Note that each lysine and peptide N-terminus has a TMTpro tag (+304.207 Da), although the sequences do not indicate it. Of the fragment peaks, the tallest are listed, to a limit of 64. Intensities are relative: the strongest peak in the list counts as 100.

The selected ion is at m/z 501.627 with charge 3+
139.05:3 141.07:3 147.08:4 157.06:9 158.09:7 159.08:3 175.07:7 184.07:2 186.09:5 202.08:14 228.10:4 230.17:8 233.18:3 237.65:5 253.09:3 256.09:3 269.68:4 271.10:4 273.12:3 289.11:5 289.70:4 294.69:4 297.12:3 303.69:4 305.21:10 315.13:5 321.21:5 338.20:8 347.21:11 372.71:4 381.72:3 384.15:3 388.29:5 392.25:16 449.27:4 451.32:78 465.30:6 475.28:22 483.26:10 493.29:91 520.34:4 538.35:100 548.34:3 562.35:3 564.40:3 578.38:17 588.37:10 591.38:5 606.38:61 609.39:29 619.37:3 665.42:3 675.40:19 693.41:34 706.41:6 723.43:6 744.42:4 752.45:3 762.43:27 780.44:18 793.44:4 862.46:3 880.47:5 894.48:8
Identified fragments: y1 at 451.32, y2 at 538.35, y2++ at 269.68, y3 at 609.39, y4 at 723.43, b1 at 392.25, b2 at 493.29, b3 at 606.38, b4 at 693.41, b5 at 780.44, b6 at 894.48, y2-H2O at 520.34, y3-H2O at 591.38, y4-NH3 at 706.41, y5-NH3 at 793.44, y6-NH3 at 880.47, b2-H2O at 475.28, b3-H2O at 588.37, b4-H2O at 675.40, b5-H2O at 762.43, a2 at 465.30, a3 at 578.38, a4 at 665.42, a5 at 752.45, internal-AS-H2O at 141.07, internal-SS-CO at 147.08, internal-SS-H2O at 157.06, internal-NA-CO at 158.09, internal-AS at 159.08, internal-SS at 175.07, internal-SN-H2O at 184.07, internal-NA at 186.09, internal-SN at 202.08, internal-SSN-H2O at 271.10, internal-SNA at 273.12, internal-SSN at 289.11, cleaved tag at 305.21
Possible peptides:
- STISSNASK (0.99)
Modified residues: only the fixed ones
Monoisotopic mass: 1501.8597 Da
Share of listed intensity explained: 84%
Taxon: Homo sapiens
Precursor neutral mass: 1501.859 Da
Termini: one end was not made by the enzyme

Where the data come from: The sample was prepared from Homo sapiens. Experimental condition: strain: SK-MEL-28; material: melanoma cells. The proteins had been digested by trypsin. The measurements used Orbitrap Exploris 480 as the mass spectrometer and HCD for fragmentation.